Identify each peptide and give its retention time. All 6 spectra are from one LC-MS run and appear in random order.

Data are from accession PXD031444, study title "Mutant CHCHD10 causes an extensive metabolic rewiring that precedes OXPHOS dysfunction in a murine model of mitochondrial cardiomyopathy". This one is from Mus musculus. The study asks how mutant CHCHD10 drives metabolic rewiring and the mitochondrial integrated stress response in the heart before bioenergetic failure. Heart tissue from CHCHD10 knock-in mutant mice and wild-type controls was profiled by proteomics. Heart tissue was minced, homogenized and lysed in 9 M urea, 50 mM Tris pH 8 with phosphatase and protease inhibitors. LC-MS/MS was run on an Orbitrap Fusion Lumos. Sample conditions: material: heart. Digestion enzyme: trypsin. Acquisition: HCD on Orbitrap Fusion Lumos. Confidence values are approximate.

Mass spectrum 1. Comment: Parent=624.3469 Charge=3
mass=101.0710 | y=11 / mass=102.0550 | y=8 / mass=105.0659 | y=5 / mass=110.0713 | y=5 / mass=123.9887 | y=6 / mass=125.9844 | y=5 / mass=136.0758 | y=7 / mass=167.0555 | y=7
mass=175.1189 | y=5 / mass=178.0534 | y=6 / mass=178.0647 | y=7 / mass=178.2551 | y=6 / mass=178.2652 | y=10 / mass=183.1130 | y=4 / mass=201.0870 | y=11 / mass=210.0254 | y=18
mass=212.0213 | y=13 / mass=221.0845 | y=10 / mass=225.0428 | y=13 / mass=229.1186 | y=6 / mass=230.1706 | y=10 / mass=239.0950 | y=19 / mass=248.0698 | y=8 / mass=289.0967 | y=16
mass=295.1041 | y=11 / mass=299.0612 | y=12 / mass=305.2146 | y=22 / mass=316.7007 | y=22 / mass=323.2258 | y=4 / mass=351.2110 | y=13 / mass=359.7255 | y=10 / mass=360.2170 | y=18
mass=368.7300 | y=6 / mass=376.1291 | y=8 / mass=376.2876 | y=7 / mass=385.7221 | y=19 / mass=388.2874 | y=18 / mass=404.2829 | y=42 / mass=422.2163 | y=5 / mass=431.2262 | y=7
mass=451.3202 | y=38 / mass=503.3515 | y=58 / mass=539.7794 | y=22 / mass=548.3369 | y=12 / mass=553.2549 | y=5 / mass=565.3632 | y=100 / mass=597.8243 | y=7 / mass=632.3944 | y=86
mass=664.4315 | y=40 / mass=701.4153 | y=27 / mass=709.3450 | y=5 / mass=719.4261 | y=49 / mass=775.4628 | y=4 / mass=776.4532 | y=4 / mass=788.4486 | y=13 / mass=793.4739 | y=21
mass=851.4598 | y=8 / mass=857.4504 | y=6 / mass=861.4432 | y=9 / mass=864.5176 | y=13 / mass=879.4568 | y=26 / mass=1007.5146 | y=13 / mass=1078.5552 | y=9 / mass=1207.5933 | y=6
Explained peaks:
451.3202: y1
565.3632: y2
664.4315: y3
793.4739: y4
864.5176: y5
404.2829: b1
503.3515: b2
632.3944: b3
719.4261: b4
879.4568: b5
1007.5146: b6
1078.5552: b7
1207.5933: b8
548.3369: y2-NH3
775.4628: y4-H2O
776.4532: y4-NH3
701.4153: b4-H2O
861.4432: b5-H2O
376.2876: a1
851.4598: a5
201.0870: int AE
229.1186: int VE
248.0698: int SC(+57.02)
289.0967: int C(+57.02)Q
376.1291: int SC(+57.02)Q
101.0710: Q immonium
102.0550: E immonium
305.2146: tag ion
Proposed peptide: (+304.21)-VVESC(+57.02)QAEVNK(+304.21) [99%]
tR = 34.7 min

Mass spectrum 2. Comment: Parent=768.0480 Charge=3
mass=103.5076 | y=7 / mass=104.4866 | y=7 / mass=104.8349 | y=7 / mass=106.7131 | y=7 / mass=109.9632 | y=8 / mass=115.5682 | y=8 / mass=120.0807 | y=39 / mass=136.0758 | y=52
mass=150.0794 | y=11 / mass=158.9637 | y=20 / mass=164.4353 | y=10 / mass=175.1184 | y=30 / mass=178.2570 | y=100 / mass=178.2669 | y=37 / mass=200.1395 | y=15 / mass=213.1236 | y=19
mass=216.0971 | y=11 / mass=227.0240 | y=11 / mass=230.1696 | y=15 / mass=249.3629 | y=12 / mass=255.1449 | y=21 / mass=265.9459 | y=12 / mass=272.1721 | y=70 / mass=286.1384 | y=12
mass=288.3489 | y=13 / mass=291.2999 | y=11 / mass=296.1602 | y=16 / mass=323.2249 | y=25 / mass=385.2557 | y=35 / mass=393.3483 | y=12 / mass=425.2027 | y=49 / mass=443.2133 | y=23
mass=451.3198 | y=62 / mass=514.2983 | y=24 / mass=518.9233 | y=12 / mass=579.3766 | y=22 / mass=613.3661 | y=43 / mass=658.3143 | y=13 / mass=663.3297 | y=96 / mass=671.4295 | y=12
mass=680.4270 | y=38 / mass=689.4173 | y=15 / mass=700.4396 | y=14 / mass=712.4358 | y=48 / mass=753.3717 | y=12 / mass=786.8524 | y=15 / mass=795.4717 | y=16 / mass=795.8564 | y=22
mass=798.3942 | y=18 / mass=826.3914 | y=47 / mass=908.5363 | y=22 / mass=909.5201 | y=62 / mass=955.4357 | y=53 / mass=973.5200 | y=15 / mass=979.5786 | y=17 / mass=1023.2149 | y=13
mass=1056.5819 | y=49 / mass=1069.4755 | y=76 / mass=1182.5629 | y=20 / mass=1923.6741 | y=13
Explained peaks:
175.1184: y1
272.1721: y2
385.2557: y3
514.2983: y4
613.3661: y5
712.4358: y6
973.5200: y8
663.3297: b3
826.3914: b4
955.4357: b5
1069.4755: b6
1182.5629: b7
255.1449: y2-NH3
795.4717: y7-CH4SO
909.5201: y8-CH4SO
1056.5819: y9-CH4SO
798.3942: a4
120.0807: F immonium
136.0758: Y immonium
Proposed peptide: (+304.21)-NDEYENLFNM(+15.99)VVEIPR [99%]
tR = 94.1 min

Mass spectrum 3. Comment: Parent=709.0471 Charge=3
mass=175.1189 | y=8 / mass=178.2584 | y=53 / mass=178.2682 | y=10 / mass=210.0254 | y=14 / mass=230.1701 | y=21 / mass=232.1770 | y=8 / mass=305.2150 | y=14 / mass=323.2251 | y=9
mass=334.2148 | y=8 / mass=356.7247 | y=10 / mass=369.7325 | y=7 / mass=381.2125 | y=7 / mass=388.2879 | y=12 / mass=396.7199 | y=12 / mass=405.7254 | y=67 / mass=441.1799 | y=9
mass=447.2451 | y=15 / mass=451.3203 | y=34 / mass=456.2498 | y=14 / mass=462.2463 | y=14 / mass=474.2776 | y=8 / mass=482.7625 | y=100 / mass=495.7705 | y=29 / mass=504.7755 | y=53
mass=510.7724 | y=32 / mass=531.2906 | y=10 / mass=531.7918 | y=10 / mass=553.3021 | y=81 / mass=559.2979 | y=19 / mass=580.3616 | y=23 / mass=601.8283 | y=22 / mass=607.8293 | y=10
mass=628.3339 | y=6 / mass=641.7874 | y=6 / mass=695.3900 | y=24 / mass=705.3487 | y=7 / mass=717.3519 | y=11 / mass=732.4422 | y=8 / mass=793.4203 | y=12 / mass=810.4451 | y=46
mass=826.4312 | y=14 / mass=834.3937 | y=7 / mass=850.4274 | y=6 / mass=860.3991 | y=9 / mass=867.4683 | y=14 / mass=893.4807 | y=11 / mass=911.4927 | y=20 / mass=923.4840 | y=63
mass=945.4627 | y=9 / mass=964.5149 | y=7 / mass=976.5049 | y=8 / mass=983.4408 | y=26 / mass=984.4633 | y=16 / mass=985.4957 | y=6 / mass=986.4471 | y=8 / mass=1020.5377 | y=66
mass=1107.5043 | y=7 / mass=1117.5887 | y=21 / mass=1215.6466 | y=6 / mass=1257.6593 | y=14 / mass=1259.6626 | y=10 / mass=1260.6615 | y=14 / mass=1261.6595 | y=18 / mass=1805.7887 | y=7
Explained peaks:
451.3203: y1
580.3616: y2
695.3900: y3
826.4312: y4
923.4840: y5
462.2463: y5++
1020.5377: y6
510.7724: y6++
1117.5887: y7
559.2979: y7++
607.8293: y8++
810.4451: b4
405.7254: b4++
911.4927: b5
456.2498: b5++
504.7755: b6++
553.3021: b7++
601.8283: b8++
793.4203: b4-NH3
396.7199: b4-H2O++
893.4807: b5-H2O
447.2451: b5-H2O++
495.7705: b6-H2O++
441.1799: int PPMD
305.2150: tag ion
Proposed peptide: (+304.21)-RSFDTPPPPMDEK(+304.21) [99%]
tR = 43.1 min

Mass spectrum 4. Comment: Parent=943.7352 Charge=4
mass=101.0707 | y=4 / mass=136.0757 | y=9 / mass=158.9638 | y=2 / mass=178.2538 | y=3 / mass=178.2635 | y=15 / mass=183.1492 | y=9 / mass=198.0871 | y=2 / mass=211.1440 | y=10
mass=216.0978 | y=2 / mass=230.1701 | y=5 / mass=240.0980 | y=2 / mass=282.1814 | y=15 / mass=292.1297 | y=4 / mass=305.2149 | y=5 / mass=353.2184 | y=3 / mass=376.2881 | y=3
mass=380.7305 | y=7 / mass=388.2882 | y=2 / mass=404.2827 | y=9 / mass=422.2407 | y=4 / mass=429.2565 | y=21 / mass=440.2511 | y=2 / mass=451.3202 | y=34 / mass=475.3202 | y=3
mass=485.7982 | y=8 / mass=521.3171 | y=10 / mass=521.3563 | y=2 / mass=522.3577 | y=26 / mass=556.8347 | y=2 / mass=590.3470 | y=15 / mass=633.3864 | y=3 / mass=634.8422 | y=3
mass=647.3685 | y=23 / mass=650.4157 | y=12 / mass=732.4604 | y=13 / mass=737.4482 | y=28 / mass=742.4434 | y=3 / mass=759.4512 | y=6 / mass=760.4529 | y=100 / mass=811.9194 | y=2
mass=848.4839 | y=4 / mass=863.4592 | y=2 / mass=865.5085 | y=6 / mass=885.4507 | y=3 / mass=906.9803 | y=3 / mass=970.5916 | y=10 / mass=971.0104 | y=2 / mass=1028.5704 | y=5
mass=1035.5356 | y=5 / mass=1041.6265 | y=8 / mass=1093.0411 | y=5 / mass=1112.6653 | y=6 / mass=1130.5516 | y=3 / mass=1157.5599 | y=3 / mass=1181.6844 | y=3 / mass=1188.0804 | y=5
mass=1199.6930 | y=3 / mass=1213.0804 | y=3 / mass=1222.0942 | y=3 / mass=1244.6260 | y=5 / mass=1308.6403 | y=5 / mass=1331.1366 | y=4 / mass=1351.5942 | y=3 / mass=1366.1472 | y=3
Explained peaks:
451.3202: y1
522.3577: y2
650.4157: y3
737.4482: y4
865.5085: y5
1028.5704: y6
863.4592: y12++
906.9803: y13++
971.0104: y14++
1035.5356: y15++
1093.0411: y16++
1157.5599: y17++
1366.1472: y21++
404.2827: b1
475.3202: b2
590.3470: b3
647.3685: b4
760.4529: b5
970.5916: b7
1041.6265: b8
1112.6653: b9
1199.6930: b10
1188.0804: b20++
1244.6260: b21++
1308.6403: b22++
633.3864: y3-NH3
848.4839: y5-NH3
1213.0804: y18-NH3++
742.4434: b5-H2O
1181.6844: b10-H2O
376.2881: a1
732.4604: a5
183.1492: int LP-CO
198.0871: int QS-H2O
211.1440: int LP
216.0978: int QS
282.1814: int PLA
292.1297: int QY
353.2184: int PLAA
440.2511: int PLAAS
101.0707: Q immonium
136.0757: Y immonium
305.2149: tag ion
Proposed peptide: (+304.21)-VADGLPLAASMQEDEQSGRDLQQYQSQAK(+304.21) [99%]
tR = 69.4 min

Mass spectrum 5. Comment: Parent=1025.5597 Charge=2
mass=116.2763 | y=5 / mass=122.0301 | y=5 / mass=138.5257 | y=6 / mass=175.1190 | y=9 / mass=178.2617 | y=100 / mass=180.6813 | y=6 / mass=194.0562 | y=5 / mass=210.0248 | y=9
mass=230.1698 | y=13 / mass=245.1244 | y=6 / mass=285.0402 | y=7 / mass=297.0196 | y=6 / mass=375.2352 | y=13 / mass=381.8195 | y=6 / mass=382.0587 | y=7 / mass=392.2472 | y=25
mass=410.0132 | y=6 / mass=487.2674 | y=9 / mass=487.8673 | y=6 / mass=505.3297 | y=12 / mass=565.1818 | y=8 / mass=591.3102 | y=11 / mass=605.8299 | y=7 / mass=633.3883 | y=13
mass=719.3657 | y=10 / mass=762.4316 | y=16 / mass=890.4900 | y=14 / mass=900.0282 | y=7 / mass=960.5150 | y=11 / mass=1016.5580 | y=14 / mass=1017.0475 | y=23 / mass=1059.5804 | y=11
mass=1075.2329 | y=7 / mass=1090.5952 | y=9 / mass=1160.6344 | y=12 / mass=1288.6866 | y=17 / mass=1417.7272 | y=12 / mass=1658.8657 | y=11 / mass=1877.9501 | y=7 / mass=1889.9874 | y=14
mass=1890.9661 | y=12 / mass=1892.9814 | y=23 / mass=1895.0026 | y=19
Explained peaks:
175.1190: y1
375.2352: y3
591.3102: y5
719.3657: y6
960.5150: y8
1059.5804: y9
1160.6344: y10
1288.6866: y11
1417.7272: y12
1658.8657: y14
392.2472: b1
505.3297: b2
633.3883: b3
762.4316: b4
890.4900: b5
245.1244: y2-NH3
1016.5580: p-H2O++
1017.0475: p-NH3++
Proposed peptide: (+304.21)-SLQEQTVQLQSELSR [99%]
tR = 62.5 min

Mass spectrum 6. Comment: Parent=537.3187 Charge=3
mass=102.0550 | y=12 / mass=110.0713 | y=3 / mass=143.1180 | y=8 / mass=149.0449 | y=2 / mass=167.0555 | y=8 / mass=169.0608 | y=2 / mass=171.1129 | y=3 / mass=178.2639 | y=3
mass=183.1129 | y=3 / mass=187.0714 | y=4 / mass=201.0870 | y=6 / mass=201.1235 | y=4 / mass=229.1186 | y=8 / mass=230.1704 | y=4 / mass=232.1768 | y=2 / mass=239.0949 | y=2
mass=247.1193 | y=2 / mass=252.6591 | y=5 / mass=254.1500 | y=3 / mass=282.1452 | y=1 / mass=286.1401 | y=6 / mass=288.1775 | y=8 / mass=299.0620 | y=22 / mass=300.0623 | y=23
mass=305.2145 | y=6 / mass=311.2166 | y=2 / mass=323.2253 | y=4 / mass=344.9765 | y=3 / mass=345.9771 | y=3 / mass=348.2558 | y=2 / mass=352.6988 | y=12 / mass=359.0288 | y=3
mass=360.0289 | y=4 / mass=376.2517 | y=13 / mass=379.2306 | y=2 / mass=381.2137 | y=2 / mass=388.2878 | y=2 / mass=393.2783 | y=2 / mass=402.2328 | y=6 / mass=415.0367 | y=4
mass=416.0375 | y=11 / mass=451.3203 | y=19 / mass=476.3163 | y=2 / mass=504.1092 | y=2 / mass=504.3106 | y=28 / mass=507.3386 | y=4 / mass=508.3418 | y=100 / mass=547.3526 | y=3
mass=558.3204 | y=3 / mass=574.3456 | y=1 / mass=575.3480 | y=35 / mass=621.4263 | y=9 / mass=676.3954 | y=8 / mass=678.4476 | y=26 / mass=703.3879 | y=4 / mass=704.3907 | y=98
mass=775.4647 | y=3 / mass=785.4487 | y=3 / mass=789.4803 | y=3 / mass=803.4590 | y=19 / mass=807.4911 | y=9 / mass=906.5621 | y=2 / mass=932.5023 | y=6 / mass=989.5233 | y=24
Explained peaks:
451.3203: y1
508.3418: y2
621.4263: y3
311.2166: y3++
678.4476: y4
807.4911: y5
906.5621: y6
376.2517: b1
504.3106: b2
575.3480: b3
704.3907: b4
803.4590: b5
932.5023: b6
989.5233: b7
789.4803: y5-H2O
558.3204: b3-NH3
785.4487: b5-H2O
348.2558: a1
476.3163: a2
547.3526: a3
676.3954: a4
775.4647: a5
143.1180: int GL-CO
169.0608: int EG-H2O
171.1129: int GL
187.0714: int EG
201.0870: int AE
201.1235: int EV-CO
229.1186: int EV
286.1401: int VEG
102.0550: E immonium
305.2145: tag ion
Proposed peptide: (+304.21)-AQAEVEGLGK(+304.21) [99%]
tR = 44.0 min